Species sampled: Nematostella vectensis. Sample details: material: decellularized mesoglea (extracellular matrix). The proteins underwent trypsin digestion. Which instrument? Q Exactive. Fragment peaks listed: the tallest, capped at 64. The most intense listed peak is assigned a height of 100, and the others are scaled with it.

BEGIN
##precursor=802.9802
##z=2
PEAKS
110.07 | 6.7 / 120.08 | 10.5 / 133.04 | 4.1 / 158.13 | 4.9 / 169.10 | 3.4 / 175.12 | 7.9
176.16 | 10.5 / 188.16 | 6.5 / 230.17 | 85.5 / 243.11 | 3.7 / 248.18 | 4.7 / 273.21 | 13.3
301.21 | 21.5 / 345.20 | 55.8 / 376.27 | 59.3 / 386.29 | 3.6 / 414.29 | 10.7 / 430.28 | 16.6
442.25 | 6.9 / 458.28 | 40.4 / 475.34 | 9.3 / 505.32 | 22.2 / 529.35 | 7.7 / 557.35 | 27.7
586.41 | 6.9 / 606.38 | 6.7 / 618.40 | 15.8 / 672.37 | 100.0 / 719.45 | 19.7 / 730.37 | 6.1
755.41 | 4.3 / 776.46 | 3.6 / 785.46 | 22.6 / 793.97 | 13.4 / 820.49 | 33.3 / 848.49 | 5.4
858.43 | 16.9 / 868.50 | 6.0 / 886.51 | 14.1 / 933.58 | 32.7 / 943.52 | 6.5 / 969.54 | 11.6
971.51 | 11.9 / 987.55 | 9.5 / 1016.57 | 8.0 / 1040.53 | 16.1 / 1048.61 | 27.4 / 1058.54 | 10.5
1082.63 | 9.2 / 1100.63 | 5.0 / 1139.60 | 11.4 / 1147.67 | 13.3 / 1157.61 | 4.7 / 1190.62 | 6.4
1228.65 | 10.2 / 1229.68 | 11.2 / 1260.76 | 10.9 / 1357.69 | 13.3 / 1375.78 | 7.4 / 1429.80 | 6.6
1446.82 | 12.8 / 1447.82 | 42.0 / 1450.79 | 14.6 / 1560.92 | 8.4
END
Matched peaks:
* 376.27 = y1 +K[TMT6plex]
* 505.32 = y2 +E
* 719.45 = y4 +LT
* 933.58 = y6 +TL
* 1048.61 = y7 +D
* 1147.67 = y8 +V
* 1260.76 = y9 +L
* 345.20 = b1 +[TMT6plex]-D
* 458.28 = b2 +L
* 557.35 = b3 +V
* 672.37 = b4 +D
* 886.51 = b6 +TL
* 1100.63 = b8 +LT
* 1229.68 = b9 +E
* 755.41 = b5-H2O
* 868.50 = b6-H2O
* 1082.63 = b8-H2O
* 430.28 = a2
* 529.35 = a3
* 793.97 = precursor-H2O²⁺
* 230.17 = whole tag
Rank 1: [TMT6plex]-DLVDTLLTEK[TMT6plex] (confidence 40%) or [TMT6plex]-DLVTDLTLEK[TMT6plex] (confidence 30%)
Precursor neutral mass: 1603.946 Da